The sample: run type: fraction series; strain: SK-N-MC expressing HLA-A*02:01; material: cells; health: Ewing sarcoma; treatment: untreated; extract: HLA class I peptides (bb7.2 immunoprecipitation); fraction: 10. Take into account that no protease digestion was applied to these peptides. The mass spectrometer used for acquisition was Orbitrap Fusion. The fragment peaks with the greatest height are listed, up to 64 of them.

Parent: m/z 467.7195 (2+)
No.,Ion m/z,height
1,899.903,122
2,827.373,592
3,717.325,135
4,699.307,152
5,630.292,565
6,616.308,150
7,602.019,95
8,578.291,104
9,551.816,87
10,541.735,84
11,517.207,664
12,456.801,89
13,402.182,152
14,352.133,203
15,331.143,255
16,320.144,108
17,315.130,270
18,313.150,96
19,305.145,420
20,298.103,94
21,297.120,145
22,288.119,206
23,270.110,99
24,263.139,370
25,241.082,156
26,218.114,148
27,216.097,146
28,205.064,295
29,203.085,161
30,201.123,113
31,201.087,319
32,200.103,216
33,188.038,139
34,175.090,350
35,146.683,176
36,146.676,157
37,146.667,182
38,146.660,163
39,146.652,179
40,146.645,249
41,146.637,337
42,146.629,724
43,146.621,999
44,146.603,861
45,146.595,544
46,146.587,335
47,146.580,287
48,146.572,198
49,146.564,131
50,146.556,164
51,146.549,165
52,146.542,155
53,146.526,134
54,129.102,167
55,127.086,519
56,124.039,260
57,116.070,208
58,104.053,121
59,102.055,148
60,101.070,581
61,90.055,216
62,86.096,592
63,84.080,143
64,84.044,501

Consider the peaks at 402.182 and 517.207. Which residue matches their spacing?
Here the gap is 115.025, a match for aspartate (D) with its residue mass of 115.027.

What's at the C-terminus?
The residue is alanine (A).

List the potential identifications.
AMQADISQA [secure]

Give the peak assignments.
[(90.055, "y1"), (218.114, "y2"), (305.145, "y3"), (203.085, "b2"), (331.143, "b3"), (402.182, "b4"), (517.207, "b5"), (630.292, "b6"), (717.325, "b7"), (200.103, "y2-18"), (201.087, "y2-17"), (288.119, "y3-17"), (699.307, "b7-18"), (827.373, "b8-18"), (175.090, "a2"), (315.130, "internal QAD"), (84.044, "imm Q-17"), (86.096, "imm L/I"), (101.070, "imm Q"), (104.053, "imm M")]

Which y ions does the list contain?
y1, y2 and y3.